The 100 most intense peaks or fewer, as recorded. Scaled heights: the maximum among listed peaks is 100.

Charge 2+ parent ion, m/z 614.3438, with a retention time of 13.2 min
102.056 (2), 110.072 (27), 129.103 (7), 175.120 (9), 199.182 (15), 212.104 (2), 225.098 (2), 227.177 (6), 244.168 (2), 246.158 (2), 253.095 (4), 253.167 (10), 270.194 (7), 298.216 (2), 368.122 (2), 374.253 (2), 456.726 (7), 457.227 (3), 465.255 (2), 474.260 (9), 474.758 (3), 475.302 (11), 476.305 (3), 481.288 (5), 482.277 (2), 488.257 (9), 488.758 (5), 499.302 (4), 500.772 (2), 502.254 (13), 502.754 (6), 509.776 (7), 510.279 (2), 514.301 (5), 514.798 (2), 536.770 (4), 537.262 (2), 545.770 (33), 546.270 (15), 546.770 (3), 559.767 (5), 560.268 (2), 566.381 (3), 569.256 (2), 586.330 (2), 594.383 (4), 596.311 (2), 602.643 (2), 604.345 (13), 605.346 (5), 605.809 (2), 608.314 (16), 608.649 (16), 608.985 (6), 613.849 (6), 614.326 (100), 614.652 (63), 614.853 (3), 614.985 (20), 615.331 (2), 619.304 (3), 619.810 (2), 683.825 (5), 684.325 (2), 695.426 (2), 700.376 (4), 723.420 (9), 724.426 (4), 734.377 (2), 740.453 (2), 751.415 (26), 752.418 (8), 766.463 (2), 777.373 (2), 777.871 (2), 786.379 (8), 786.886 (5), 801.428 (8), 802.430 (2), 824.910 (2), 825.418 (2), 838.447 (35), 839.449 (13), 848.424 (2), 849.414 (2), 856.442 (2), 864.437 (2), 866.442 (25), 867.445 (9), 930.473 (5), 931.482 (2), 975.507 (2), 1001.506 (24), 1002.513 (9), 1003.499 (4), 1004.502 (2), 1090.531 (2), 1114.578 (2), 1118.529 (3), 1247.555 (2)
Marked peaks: 102.056 E immonium, 175.120 y1, 199.182 a2, 227.177 b2, 298.216 b3, 456.726 y8-H2O²⁺, 457.227 y8-H2O²⁺ M+1, 482.277 y4-NH3, 499.302 y4, 596.311 y5-NH3, 700.376 y6, 801.428 y7, 802.430 y7 M+1, 930.473 y8, 931.482 y8 M+1, 1001.506 y9, 1002.513 y9 M+1, 1114.578 y10
Candidate: IIAETSNPNLR (99%)
Modified residues: none | Monoisotopic mass: 1226.6619 Da | Cleavages seen: 7 of 10 | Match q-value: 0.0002 | Source protein: Coat F domain (DEACI_2870, A0A8S0XYI2) | Position in protein: 24-34 | Protein's organism: Acididesulfobacillus acetoxydans | Precursor neutral mass: 1226.673 Da | Stretches of unproven order: S6-N7, P8-L10
Probably mixed in: LRPNIEDHDFETKAR (3+), giving 246.158 y2, 270.194 b2, 374.253 y3, 475.302 y4, 481.288 b4, 604.345 y5, 723.420 b6, 751.415 y6, 838.447 b7, 866.442 y7, 975.507 b8, 1003.499 y8, 1090.531 b9, 1118.529 y9

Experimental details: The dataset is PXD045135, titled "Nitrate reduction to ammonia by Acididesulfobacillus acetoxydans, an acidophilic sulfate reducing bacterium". Sample: Acididesulfobacillus acetoxydans. Sample conditions: strain: DSM 29876; material: cells; medium: anoxic basal medium with glycerol and yeast extract; time: mid-exponential phase; treatment: sulfate as electron acceptor (20 mM sulfate). Digestion was done with trypsin. Acquisition: HCD on Orbitrap Exploris 480.